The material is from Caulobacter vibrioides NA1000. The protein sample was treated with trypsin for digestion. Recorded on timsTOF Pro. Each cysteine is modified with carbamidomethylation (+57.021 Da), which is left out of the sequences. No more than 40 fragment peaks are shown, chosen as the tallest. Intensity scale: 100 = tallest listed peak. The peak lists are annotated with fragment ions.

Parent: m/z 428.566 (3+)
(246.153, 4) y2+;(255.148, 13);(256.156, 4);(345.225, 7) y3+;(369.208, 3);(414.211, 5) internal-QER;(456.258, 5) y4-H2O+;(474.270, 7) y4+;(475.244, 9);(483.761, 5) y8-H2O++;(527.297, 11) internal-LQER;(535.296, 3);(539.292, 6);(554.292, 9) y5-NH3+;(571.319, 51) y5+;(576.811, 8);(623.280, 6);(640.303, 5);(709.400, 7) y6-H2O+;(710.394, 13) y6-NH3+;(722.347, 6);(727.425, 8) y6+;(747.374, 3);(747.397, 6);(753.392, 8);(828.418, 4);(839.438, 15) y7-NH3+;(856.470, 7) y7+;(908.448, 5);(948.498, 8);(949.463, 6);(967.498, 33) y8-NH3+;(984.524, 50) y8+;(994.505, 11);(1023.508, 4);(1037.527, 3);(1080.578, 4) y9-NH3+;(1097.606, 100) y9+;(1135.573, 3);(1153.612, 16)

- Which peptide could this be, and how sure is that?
  1. WLQERPEVAR, firm, 99%